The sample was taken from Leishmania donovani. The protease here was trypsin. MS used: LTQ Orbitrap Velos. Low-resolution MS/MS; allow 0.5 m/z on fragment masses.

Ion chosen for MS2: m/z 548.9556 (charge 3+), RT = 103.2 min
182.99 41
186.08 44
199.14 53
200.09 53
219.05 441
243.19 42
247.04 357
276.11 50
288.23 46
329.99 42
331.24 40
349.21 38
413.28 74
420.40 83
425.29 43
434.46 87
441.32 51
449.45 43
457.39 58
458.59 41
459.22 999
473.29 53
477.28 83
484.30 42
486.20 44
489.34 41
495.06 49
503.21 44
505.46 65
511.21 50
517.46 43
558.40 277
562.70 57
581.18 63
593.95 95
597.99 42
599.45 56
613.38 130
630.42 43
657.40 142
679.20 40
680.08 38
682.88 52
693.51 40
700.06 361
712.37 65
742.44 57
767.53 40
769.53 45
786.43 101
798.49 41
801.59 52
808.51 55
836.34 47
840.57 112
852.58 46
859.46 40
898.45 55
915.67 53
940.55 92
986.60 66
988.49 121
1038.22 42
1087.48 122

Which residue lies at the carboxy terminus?
The residue is lysine (K).

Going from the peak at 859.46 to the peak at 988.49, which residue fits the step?
A gap of 129.03 fits glutamate (E), residue mass 129.04.

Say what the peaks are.
y5 = 459.22 | y6 +V = 558.40 | y7 +V = 657.40 | y8 +E = 786.43 | y10 +AE = 986.60 | y13^2 +FQH = 700.06 | b2 +FV = 247.04 | b7 = 859.46 | b8 +E = 988.49 | b9 +V = 1087.48 | b10^2 +V = 593.95 | y5-H2O = 441.32 | b6-H2O = 712.37 | a2 = 219.05

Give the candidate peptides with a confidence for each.
* FVFQHAEEVVPSGAK	99%

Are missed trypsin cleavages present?
There are none.

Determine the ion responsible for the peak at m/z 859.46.
The signal at m/z 859.46 corresponds to b7, namely the first 7 residues (FVFQHAE), charge 1+.

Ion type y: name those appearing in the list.
y5, y6, y7, y8, y10 and y13.

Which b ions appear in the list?
b2, b7, b8, b9 and b10.